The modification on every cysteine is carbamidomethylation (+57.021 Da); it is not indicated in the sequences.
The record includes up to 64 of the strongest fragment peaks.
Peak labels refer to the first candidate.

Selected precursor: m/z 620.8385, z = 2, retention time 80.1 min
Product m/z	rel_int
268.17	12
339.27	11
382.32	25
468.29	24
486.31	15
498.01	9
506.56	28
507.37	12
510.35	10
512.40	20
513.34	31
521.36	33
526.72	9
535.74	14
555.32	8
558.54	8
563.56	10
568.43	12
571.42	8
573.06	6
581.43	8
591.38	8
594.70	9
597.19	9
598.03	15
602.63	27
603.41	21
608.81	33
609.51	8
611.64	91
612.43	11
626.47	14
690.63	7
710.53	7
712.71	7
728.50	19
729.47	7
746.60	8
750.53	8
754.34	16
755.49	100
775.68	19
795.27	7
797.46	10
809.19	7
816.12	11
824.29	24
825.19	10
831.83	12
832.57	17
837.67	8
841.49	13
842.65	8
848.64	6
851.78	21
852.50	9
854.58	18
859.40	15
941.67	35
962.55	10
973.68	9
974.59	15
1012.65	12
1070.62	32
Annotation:
- y2, 268.17
- y3, 382.32
- y4, 513.34
- y5, 626.47
- y6, 755.49
- y7, 854.58
- y8, 941.67
- y9, 1070.62
- y10^2, 571.42
- b5, 486.31
- b7, 728.50
- b8, 859.40
- y5-NH3, 609.51
- y7-NH3, 837.67
- b5-H2O, 468.29
- b7-H2O, 710.53
- b8-H2O, 841.49
- precursor-H2O^2, 611.64
- b7 isotope, 729.47
- b8-H2O isotope, 842.65
First choice: VAESVELMNLK[+8.0142] - confident, 99%
Matched intensity: 46% | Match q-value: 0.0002 | Source protein: Lipoyl synthase (lipA, A6QFD6) | Location: 93-103 | Precursor neutral mass: 1239.662 Da

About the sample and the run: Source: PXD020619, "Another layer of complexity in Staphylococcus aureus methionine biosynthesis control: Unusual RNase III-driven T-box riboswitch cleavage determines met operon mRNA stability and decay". Organism: Staphylococcus aureus subsp. aureus str. Newman. The digesting enzyme was trypsin. Fragmentation: CID. Fragments were measured at unit resolution, so match them within 0.5 m/z.